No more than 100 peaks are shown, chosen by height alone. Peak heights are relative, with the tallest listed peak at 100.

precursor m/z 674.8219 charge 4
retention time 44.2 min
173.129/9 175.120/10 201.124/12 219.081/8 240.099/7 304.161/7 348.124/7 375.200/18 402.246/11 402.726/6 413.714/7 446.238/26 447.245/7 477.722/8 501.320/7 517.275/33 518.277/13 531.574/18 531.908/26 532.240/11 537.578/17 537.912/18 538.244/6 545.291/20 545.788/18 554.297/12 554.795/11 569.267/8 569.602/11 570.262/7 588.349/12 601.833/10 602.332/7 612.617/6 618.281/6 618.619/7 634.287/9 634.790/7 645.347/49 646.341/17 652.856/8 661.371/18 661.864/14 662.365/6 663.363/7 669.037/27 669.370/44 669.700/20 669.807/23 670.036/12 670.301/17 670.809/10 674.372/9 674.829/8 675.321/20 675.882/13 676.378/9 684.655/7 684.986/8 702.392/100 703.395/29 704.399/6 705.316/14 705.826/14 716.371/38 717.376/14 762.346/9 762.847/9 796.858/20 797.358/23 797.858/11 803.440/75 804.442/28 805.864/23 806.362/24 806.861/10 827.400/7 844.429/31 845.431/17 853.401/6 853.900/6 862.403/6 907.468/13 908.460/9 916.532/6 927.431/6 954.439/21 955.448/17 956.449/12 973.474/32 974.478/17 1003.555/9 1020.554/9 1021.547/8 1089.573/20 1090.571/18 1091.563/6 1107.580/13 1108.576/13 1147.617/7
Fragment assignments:
y1	175.120
y2	304.161
y3	375.200
y4	446.238
y5	517.275
y7	716.371
y8	844.429
y9	973.474
b2	219.081
b3	348.124
b9	954.439
b9++	477.722
b12++	634.287
b13++	669.807
b15++	762.346
b16++	805.864
b17++	862.403
y8-NH3	827.400
y8-H2O++	413.714
b16-H2O++	796.858
b17-H2O++	853.401
y4 M+1	447.245
y5 M+1	518.277
b12++ M+1	634.790
y7 M+1	717.376
b15++ M+1	762.847
b16-H2O++ M+1	797.358
b16-H2O++ M+2	797.858
b16++ M+1	806.362
b16++ M+2	806.861
y8 M+1	845.431
b17-H2O++ M+1	853.900
b9 M+1	955.448
b9 M+2	956.449
y9 M+1	974.478
Proposed peptides:
1. M[+15.9949]AEIGEHVAPSEAANSLEQAQAAAER, 0.99
PTMs: oxidation on M1
Taxon: Homo sapiens
Residues the ladder does not order: M1-A2, I4-A9, P10-E12, A14-N15, A20-Q21

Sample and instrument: The sample comes from Homo sapiens. The protein sample was treated with trypsin for digestion. Fragmentation was done with HCD.